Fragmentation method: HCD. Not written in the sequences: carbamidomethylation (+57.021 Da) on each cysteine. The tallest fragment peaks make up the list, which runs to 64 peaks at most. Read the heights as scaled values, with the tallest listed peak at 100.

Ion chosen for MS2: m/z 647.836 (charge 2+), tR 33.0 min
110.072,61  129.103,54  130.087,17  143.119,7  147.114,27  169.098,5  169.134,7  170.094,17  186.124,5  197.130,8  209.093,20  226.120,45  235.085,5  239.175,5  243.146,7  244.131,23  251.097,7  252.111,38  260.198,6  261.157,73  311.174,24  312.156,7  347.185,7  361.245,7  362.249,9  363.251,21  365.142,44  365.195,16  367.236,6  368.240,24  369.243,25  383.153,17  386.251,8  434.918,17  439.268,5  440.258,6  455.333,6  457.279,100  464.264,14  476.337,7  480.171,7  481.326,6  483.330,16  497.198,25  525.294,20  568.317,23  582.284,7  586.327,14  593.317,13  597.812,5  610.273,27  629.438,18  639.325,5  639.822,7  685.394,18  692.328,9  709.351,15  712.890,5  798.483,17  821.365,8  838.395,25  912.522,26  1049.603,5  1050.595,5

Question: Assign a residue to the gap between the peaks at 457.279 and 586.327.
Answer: The residue mass of glutamate (E) is 129.043, which matches the gap of 129.048.

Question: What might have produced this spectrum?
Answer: NMHNLVEPVNK [confident]

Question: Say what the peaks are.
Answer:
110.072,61 [Imm-H]  129.103,54 [y1-H2O]  130.087,17 [y1-NH3]  143.119,7 [n/a]  147.114,27 [y1]  169.098,5 [n/a]  169.134,7 [int. PV-CO]  170.094,17 [n/a]  186.124,5 [n/a]  197.130,8 [int. PV]  209.093,20 [n/a]  226.120,45 [n/a]  235.085,5 [n/a]  239.175,5 [n/a]  243.146,7 [y2-H2O]  244.131,23 [y2-NH3]  251.097,7 [n/a]  252.111,38 [int. HN]  260.198,6 [n/a]  261.157,73 [y2]  311.174,24 [int. PVN]  312.156,7 [n/a]  347.185,7 [n/a]  361.245,7 [n/a]  362.249,9 [n/a]  363.251,21 [n/a]  365.142,44 [b3-H2O]  365.195,16 [int. HNL]  367.236,6 [n/a]  368.240,24 [n/a]  369.243,25 [n/a]  383.153,17 [b3]  386.251,8 [n/a]  434.918,17 [n/a]  439.268,5 [y4-H2O]  440.258,6 [y4-NH3]  455.333,6 [n/a]  457.279,100 [y4]  464.264,14 [int. HNLV]  476.337,7 [n/a]  480.171,7 [b4-NH3]  481.326,6 [n/a]  483.330,16 [n/a]  497.198,25 [b4]  525.294,20 [y9 2+]  568.317,23 [y5-H2O]  582.284,7 [a5]  586.327,14 [y5]  593.317,13 [n/a]  597.812,5 [n/a]  610.273,27 [b5]  629.438,18 [n/a]  639.325,5 [precursor-NH3 2+]  639.822,7 [precursor-NH3 2+ M+1]  685.394,18 [y6]  692.328,9 [b6-NH3]  709.351,15 [b6]  712.890,5 [n/a]  798.483,17 [y7]  821.365,8 [b7-NH3]  838.395,25 [b7]  912.522,26 [y8]  1049.603,5 [n/a]  1050.595,5 [n/a]